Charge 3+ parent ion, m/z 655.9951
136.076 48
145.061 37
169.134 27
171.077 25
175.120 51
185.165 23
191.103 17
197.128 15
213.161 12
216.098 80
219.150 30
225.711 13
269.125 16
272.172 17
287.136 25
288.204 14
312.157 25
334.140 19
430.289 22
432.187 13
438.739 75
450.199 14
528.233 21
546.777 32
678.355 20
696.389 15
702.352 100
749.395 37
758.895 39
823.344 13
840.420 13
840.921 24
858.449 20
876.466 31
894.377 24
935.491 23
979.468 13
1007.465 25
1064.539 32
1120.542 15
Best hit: SGAAYLPVDTDYPADRVR - 0.99
Molecular formula: C86H132N24O29
Monoisotopic mass: 1964.9592 Da
Mass error: +2.2 ppm
Intensity explained: 63%
Order taken from the database: S1-G2, P7-D9, T10-D11, Y12-D15, R16-V17
Labelled peaks:
| m/z | ion |
|---|---|
| 702.352 | y12^2+ |
| 216.098 | b3 |
| 438.739 | y7^2+ |
| 175.120 | y1 |
| 136.076 | Imm-Y |
| 758.895 | y13^2+ |
| 145.061 | b2 |
| 546.777 | y9^2+ |
| 876.466 | y7 |
| 169.134 | internal PV-28 |
| 287.136 | b4 |
| 312.157 | internal PVD |
| 840.921 | y14^2+ isotope |
| 430.289 | y3 |
| 528.233 | internal PVDTD |
| 269.125 | b4-18 |
| 197.128 | internal PV |
| 450.199 | b5 |
| 840.420 | y14^2+ |
| 432.187 | b5-18 |
Likely co-fragmented peptide: VFESVASYGVPR, charge 2, m/z 655.84; its peaks: y2 272.172, y6 678.355, y7 749.395, y9 935.491, y10 1064.539

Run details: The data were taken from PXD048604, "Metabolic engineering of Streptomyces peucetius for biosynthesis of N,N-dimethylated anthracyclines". This one is from Streptomyces peucetius subsp. caesius. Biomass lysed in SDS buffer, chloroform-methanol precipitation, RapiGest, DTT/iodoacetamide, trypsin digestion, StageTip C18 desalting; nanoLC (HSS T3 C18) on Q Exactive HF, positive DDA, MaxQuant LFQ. The peptides result from digestion with trypsin. The fragmentation method was HCD, and the measurements were made on Q Exactive HF.